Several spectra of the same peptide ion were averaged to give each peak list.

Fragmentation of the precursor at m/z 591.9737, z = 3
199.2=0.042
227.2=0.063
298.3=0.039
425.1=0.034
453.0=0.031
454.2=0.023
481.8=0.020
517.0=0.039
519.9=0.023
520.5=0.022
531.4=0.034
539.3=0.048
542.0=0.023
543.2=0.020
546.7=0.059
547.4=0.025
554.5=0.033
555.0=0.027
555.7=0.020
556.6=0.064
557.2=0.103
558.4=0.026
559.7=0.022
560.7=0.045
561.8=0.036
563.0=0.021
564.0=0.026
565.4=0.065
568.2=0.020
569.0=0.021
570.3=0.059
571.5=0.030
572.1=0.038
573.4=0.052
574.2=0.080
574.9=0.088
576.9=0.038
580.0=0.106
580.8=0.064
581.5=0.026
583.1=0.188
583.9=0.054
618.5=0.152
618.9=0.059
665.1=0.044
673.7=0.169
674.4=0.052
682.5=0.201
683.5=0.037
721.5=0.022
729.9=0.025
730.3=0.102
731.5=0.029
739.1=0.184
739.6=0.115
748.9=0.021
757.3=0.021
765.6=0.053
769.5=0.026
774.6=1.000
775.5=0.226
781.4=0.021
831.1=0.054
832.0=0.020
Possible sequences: {"ILAIQSSVC(+57.02)HGYVGNR": 0.99}
Modifications: carbamidomethylation on C9
Elemental formula: C76H124N24O23S
Calculated monoisotopic mass: 1772.8992 Da
Matched intensity: 46%
Bond coverage: 4 of 15
From protein: Putative pyridoxal kinase C6F6.11c (SPAC6F6.11c, O14242)
Protein positions: 7-22
Order taken from the database: S6-R16
Identified fragments: y14^2 774.6, y12^2 682.5, y13^2 739.1, y12-H2O^2 or y12-NH3^2 673.7, y11^2 618.5, y13-NH3^2 or y13-H2O^2 730.3, y10^2 or b11-H2O^2 574.9, b2 227.2, b5 539.3, a2 199.2, b3 298.3

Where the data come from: Organism of origin: Schizosaccharomyces pombe. Acquired with CID fragmentation. Fragment m/z values are accurate only to about 0.5.